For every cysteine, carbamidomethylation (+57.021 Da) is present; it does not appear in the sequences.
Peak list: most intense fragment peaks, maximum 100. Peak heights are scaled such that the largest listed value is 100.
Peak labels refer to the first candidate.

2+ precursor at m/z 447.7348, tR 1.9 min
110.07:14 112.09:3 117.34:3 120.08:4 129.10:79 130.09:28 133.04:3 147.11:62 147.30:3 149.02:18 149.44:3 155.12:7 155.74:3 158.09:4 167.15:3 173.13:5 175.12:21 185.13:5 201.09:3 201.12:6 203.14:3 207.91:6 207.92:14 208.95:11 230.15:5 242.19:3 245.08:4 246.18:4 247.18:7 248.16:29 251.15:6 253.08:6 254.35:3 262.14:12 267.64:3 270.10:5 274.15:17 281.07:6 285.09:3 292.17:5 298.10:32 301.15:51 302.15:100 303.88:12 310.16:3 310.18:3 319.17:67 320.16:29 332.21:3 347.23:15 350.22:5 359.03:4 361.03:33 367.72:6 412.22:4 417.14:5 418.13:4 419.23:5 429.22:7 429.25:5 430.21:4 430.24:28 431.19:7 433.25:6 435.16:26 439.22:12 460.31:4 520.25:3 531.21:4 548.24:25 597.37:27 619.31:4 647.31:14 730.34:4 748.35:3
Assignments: y1 +K (147.11), y2 +T (248.16), y3 +V (347.23), y4 +L (460.31), y5 +H (597.37), y6(2+) +H (367.72), b2 +CH (298.10), b3 +H (435.16), b4 +L (548.24), b5 +V (647.31), b6 +T (748.35), y1-18 (129.10), y1-17 (130.09), y2-18 (230.15), b3-18 (417.14), b6-18 (730.34), a1 (133.04), a2 (270.10), a4 (520.25), a5 (619.31), p-17(2+) (439.22), internal HLV (350.22), imm H (110.07)
Best match: CHHLVTK (99%)
Calculated monoisotopic mass: 893.4542 Da; Precursor mass error: +1.0 ppm; Explained intensity: 41%; Backbone bonds with an ion: 6 of 6; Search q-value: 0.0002; Protein: Tyrosine 3-monooxygenase (TH, P07101); Species: Homo sapiens; Observed mass: 893.455 Da

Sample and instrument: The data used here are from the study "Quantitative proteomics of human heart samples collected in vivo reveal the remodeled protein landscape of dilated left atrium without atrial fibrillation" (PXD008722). Taxon: Homo sapiens. Sample details: material: right atrium biopsy; clinical group: mitral valve regurgitation; fraction: 9. The peptides result from digestion with trypsin. How were the spectra acquired? On Q Exactive, using HCD.